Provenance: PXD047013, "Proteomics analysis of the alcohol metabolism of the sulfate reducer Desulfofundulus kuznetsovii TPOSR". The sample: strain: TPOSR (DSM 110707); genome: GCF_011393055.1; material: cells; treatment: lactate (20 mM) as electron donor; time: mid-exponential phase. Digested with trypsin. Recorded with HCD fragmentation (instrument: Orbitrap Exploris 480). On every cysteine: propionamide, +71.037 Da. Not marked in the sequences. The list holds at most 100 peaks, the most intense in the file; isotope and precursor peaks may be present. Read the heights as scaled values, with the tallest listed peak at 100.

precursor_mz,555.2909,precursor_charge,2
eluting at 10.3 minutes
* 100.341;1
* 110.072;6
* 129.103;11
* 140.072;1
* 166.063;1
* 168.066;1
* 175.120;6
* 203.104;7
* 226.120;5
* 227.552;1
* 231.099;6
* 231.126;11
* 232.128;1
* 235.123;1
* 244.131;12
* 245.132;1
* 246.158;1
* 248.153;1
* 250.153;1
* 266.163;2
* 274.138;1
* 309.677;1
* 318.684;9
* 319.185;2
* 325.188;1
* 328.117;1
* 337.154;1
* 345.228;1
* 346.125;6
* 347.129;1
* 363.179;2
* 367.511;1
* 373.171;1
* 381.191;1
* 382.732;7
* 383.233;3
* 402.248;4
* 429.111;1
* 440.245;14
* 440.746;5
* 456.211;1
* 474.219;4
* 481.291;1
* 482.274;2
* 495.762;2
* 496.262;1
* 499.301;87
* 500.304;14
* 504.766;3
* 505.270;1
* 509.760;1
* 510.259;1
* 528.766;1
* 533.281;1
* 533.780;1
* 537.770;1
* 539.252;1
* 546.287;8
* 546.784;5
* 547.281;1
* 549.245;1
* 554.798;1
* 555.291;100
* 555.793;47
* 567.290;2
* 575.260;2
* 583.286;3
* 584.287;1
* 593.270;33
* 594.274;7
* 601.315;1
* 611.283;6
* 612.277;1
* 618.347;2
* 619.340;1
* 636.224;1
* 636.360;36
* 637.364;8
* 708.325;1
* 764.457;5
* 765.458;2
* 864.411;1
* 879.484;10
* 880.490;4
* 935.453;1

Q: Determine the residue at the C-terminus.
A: Arginine (R)

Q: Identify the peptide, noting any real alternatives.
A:
1. TEDKHPGVAR 99%

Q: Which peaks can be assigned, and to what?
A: 110.072 [imm. H], 175.120 [y1], 203.104 [a2], 231.099 [b2], 244.131 [int. DK], 245.132 [int. DK M+1], 246.158 [y2], 250.153 [y5++], 266.163 [int. KH], 318.684 [y6++], 319.185 [y6++ M+1], 325.188 [int. PGVA], 328.117 [b3-H2O], 345.228 [y3], 346.125 [b3], 347.129 [b3 M+1], 373.171 [int. EDK], 381.191 [int. DKH], 382.732 [y7++], 383.233 [y7++ M+1], 402.248 [y4], 440.245 [y8++], 440.746 [y8++ M+1], 456.211 [b4-H2O], 474.219 [b4], 482.274 [y5-NH3], 495.762 [y9-H2O++], 496.262 [y9-H2O++ M+1], 499.301 [y5], 500.304 [y5 M+1], 504.766 [y9++], 505.270 [y9++ M+1], 546.287 [precursor-H2O++], 546.784 [precursor-H2O++ M+1], 547.281 [precursor-H2O++ M+2], 555.291 [precursor++], 555.793 [precursor++ M+1], 583.286 [a5], 584.287 [a5 M+1], 593.270 [b5-H2O], 594.274 [b5-H2O M+1], 611.283 [b5], 619.340 [y6-NH3], 636.360 [y6], 637.364 [y6 M+1], 764.457 [y7], 765.458 [y7 M+1], 879.484 [y8], 880.490 [y8 M+1], 935.453 [b9]

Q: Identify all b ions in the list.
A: b2, b3, b4, b5 and b9.

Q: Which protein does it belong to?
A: sulfate adenylyltransferase (SAMN02745219_03055, A0A1M6L4S9, Desulfofundulus thermosubterraneus), residues 133 to 142.

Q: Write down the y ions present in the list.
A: y1, y2, y3, y4, y5, y6, y7, y8 and y9.

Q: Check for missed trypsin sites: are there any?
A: Number missed: 1, directly after K4.